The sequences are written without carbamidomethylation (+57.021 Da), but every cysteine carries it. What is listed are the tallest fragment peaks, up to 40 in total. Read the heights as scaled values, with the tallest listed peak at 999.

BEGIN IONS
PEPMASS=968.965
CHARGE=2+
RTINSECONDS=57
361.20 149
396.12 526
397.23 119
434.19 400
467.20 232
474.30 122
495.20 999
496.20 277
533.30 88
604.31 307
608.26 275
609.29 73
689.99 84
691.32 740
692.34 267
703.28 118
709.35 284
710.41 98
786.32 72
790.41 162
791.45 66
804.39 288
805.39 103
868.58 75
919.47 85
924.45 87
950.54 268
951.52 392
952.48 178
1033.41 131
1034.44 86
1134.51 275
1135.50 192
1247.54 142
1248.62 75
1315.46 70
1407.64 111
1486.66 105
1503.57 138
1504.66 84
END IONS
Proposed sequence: SNLTNCITNESVAVTADK - high
Mods: only the fixed ones | Theoretical neutral mass: 1935.9208 Da | Cleavages seen: 11 of 17 | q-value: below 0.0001 | Measured neutral mass: 1935.915 Da | Residues the ladder does not order: S1-N2, L3-N5, T15-K18
Peak labels: 434.19 = y4 | 604.31 = y6 | 1134.51 = y11 | 1135.50 = y11+i | 790.41 = y8 | 1247.54 = y12 | 1503.57 = b14 | 1033.41 = y10 | 703.28 = y7 | 1407.64 = y13 | 1486.66 = b14-NH3 | 533.30 = y5 | 1034.44 = y10+i | 919.47 = y9 | 1248.62 = y12+i | 868.58 = y16^2 | 786.32 = b7-NH3 | 1315.46 = b12-H2O | 791.45 = y8+i

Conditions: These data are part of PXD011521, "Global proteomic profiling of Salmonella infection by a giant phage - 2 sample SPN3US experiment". Cells pelleted and boiled in SDS buffer; SDS-PAGE with six gel slices per lane; TCEP reduction, iodoacetamide alkylation, trypsin digestion; label-free HPLC-ESI-MS/MS on an LTQ Orbitrap Velos Pro. Proteins were proteolysed with trypsin. Data acquired on LTQ Orbitrap Velos. Fragment masses are of low resolution, good to about 0.5 m/z.